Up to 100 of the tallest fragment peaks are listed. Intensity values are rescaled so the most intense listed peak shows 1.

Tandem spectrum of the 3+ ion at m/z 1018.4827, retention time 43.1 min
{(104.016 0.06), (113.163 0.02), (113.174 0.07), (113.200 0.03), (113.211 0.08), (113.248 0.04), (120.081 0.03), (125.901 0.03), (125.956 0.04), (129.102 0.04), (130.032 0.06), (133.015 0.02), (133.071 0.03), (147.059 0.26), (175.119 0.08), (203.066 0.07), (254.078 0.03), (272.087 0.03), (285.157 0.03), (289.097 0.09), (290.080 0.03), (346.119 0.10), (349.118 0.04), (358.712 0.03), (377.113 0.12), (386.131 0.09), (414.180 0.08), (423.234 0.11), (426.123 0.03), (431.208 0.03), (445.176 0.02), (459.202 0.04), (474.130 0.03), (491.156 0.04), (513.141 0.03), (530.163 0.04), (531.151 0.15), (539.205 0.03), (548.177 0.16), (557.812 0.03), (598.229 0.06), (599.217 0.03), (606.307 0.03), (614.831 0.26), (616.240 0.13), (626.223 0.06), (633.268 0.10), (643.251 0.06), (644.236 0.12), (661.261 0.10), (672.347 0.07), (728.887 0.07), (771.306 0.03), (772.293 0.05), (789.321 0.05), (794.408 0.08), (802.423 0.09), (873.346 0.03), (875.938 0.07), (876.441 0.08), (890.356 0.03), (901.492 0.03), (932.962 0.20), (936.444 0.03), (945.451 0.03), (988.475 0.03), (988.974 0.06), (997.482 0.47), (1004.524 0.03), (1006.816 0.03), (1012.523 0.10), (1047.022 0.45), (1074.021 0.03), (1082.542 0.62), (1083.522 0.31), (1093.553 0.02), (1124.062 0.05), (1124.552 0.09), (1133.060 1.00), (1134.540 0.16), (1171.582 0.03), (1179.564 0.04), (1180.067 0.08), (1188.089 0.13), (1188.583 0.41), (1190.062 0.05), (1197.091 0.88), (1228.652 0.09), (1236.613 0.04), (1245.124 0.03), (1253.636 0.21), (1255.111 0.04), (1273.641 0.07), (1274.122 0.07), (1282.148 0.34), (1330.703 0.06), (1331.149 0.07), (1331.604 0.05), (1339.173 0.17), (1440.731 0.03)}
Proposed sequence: SDC(+71.04)NGLQTAVENYMLDNGRVPVAWSSR (90%)
Share of listed intensity explained: 73%
Bonds covered: 20 of 26
Neutral mass: 3052.426 Da
Peak identities: 175.12: y_1, 203.07: b_2, 285.16: int NGL, 289.10: int C(+71.04)N, 290.08: int DC(+71.04), 346.12: int C(+71.04)NG, 349.12: a_3, 377.11: b_3, 459.20: int C(+71.04)NGL, 474.13: b_4-NH3, 491.16: b_4, 530.16: b_5-H2O, 531.15: b_5-NH3, 548.18: b_5, 557.81: y_10++, 606.31: y_5, 614.83: y_11++, 633.27: a_6, 643.25: b_6-H2O, 644.24: b_6-NH3, 661.26: b_6, 672.35: y_12++, 728.89: y_13++, 771.31: b_7-H2O, 772.29: b_7-NH3, 789.32: b_7, 794.41: y_14++, 802.42: y_7, 873.35: b_8-NH3, 875.94: y_15++, 876.44: y_15++ 13C, 901.49: y_8, 932.96: y_16++, 988.48: y_17-H2O++, 988.97: y_17-NH3++, 997.48: y_17++, 1047.02: y_18++, 1074.02: y_19-NH3++, 1082.54: y_19++, 1124.06: y_20-H2O++, 1124.55: y_20-NH3++, 1133.06: y_20++, 1188.09: y_21-H2O++, 1188.58: y_21-NH3++, 1197.09: y_21++, 1228.65: y_11, 1245.12: y_22-NH3++, 1253.64: y_22++, 1273.64: y_23-NH3++, 1282.15: y_23++, 1339.17: y_24++

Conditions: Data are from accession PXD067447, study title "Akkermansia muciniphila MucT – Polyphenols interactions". Source species: Akkermansia muciniphila ATCC BAA-835. The sample: strain: MucT (ATCC BAA-835); material: cells; medium: basal medium; treatment: vehicle control; time: 21 h. Proteolysis was carried out with trypsin. Instrument: Orbitrap Exploris 480, HCD.